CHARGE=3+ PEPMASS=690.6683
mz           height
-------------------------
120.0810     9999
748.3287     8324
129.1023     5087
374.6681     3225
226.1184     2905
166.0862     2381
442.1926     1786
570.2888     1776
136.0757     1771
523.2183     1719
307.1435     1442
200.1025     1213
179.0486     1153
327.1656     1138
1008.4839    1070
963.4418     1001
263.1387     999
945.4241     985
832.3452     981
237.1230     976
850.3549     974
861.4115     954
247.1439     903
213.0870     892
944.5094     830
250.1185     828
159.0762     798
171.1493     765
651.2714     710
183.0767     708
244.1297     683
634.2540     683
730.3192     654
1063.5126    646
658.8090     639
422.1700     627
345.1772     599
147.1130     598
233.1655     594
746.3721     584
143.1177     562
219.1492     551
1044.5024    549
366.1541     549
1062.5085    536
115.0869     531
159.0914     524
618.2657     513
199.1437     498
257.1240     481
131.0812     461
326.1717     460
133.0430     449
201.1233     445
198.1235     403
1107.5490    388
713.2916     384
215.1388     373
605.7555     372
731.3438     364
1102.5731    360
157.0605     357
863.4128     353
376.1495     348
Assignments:
179.0486	y1
307.1435	y2
422.1700	y3
523.2183	y4
651.2714	y5
748.3287	y6
374.6681	y6 2+
861.4115	y7
1008.4839	y8
1107.5490	y9
200.1025	b2
257.1240	b3
850.3549	b8
963.4418	b9
1062.5085	b10
634.2540	y5-NH3
730.3192	y6-H2O
366.1541	y6-NH3 2+
183.0767	b2-NH3
832.3452	b8-H2O
945.4241	b9-H2O
1044.5024	b10-H2O
198.1235	int(PQ-CO)
215.1388	int(TI)
219.1492	int(VF-CO)
226.1184	int(PQ)
244.1297	int(DK)
247.1439	int(VF)
327.1656	int(PQT)
345.1772	int(TDK)
442.1926	int(PQTD)
570.2888	int(PQTDK)
120.0810	immonium F
133.0430	immonium C(cam)
1063.5126	b10 M+1
Candidate: AQGFTEDTIVFLPQTDKC[Carbamidomethyl]
Conf.: 0.99
Modifications: carbamidomethylation on C18
Chemical formula: C91H140N22O31S
Matched intensity: 68%
Stretches of unproven order: A1-Q2, F4-T8

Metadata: Material from Homo sapiens was analysed. The study characterises the normal human urinary proteome and endogenous peptidome as a reference for biomarker discovery. Urine from six healthy individuals was separated by ultrafiltration into a protein fraction and an endogenous peptide fraction, which were each fractionated and analysed by LC-MS/MS in duplicate injections. Recorded for this sample: material: urine; clinical group: healthy; extract: protein fraction (ultrafiltration retentate, digested); fraction: fraction 3-5; method: LC-MS/MS, Q Exactive. Peptide fragmentation: HCD.